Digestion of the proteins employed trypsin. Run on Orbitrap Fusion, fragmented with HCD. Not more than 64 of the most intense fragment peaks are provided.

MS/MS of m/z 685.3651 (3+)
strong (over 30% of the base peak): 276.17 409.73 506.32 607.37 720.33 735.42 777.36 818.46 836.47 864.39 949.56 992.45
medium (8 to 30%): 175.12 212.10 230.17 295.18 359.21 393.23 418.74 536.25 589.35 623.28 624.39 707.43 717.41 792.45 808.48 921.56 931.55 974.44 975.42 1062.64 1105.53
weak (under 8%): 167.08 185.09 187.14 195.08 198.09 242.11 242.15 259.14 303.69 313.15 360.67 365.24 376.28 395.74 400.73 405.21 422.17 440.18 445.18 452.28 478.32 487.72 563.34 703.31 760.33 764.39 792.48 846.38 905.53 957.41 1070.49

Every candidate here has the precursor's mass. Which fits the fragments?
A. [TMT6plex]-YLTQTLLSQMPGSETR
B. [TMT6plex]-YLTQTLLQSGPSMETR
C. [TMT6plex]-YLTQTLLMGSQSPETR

Candidate B, [TMT6plex]-YLTQTLLQSGPSMETR.

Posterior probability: 0.99
Ion assignments: 175.12 [y1], 276.17 [y2], 405.21 [y3], 536.25 [y4], 623.28 [y5], 720.33 [y6], 360.67 [y6 2+], 777.36 [y7], 864.39 [y8], 992.45 [y9], 1105.53 [y10], 393.23 [b1], 506.32 [b2], 607.37 [b3], 735.42 [b4], 836.47 [b5], 949.56 [b6], 1062.64 [b7], 259.14 [y2-NH3], 703.31 [y6-NH3], 760.33 [y7-NH3], 846.38 [y8-H2O], 974.44 [y9-H2O], 975.42 [y9-NH3], 487.72 [y9-H2O 2+], 589.35 [b3-H2O], 717.41 [b4-H2O], 818.46 [b5-H2O], 931.55 [b6-H2O], 365.24 [a1], 478.32 [a2], 707.43 [a4], 808.48 [a5], 921.56 [a6], 167.08 [int. PS-H2O], 185.09 [int. PS], 242.11 [int. SGP], 242.15 [int. LQ], 445.18 [int. PSME], 230.17 [whole tag]